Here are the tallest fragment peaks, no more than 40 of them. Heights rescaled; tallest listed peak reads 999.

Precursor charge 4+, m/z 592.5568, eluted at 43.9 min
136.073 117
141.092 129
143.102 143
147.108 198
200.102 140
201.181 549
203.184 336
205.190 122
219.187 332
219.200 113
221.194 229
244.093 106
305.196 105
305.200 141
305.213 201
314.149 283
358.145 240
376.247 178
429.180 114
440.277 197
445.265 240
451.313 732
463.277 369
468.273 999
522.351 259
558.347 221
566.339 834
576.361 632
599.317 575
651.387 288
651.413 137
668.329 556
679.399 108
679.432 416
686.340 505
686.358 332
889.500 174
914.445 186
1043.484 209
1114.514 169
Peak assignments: 451.313 y1 +K[+304.2054]; 566.339 y2 +D; 679.432 y3 +L; 468.273 b1 +[+304.2054]-Y; 599.317 b2 +M; 686.340 b3 +S; 914.445 b5 +PM; 1043.484 b6 +E; 1114.514 b7 +A; 668.329 b3-H2O; 440.277 a1; 200.102 internal AQ; 429.180 internal PMEA; 136.073 immonium Y; 305.213 intact tag
Matches:
1. [+304.2054]-YMSPMEAQEFGILDK[+304.2054] (very strong)
PTMs: an iTRAQ 8-plex tag on the N-terminus and an iTRAQ 8-plex tag on K15
Molecular formula: C92[13C]14H167N23[15N]2O31S2
Monoisotopic mass: 2366.2112 Da
Mass error: -5.5 ppm
Bonds covered: 9 of 14
Source protein: ATP-dependent Clp protease proteolytic subunit, mitochondrial (Clpp, O88696)
Location: 225-239
Taxon: Mus musculus

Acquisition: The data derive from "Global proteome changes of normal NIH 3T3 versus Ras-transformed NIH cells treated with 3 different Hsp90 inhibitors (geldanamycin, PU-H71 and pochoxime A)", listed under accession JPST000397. The origin of the sample is Mus musculus. Recorded for this sample: material: cultured fibroblast cells; time: 24 h treatment; medium: DMEM with 10% fetal bovine serum; mixed in run: normal NIH-3T3 and Ras-transformed NIH-3T3 cells treated with vehicle (DMSO), geldanamycin, PU-H71 or pochoxime A. Proteins were digested with trypsin. The mass spectrometer was TripleTOF 5600.